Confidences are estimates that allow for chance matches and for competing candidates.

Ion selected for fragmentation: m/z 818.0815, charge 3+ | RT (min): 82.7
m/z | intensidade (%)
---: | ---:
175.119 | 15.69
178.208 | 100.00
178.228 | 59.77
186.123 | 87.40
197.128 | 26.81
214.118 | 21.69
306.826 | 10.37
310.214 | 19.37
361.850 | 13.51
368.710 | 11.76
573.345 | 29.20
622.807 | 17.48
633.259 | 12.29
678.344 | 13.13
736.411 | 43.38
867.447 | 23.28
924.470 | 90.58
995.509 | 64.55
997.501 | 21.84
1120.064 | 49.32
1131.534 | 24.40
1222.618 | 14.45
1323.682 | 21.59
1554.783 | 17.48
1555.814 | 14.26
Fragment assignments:
| m/z | ion |
|---|---|
| 924.470 | y(7) |
| 186.123 | a(2) |
| 995.509 | y(8) |
| 1120.064 | y(19)(2+) |
| 736.411 | y(5) |
| 573.345 | y(4) |
| 197.128 | internal VP |
| 867.447 | y(6) |
| 214.118 | b(2) |
| 1323.682 | y(11) |
| 310.214 | internal PVL |
| 175.119 | y(1) |
| 1222.618 | y(10) |
| 368.710 | y(5)(2+) |
Top hit: NVPVLFNDTETNLAGMYGK[GG]VR
Certainty: fairly high
Mods: a diglycine remnant of ubiquitin on K19
Explained intensity: 63%
Neutral mass: 2451.223 Da
Stretches of unproven order: N1-V2, P3-E10, N12-L13, G18-V20

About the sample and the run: The sample is from Homo sapiens. Recorded for this sample: strain: HEK293T; material: cells; genotype: mysterin RING finger and RZ finger mutant (H4014N/H4509A) overexpression; extract: K-ε-GG ubiquitin remnant peptide enrichment. Proteins were proteolysed with trypsin. Instrument and fragmentation method: Orbitrap Fusion Lumos, HCD.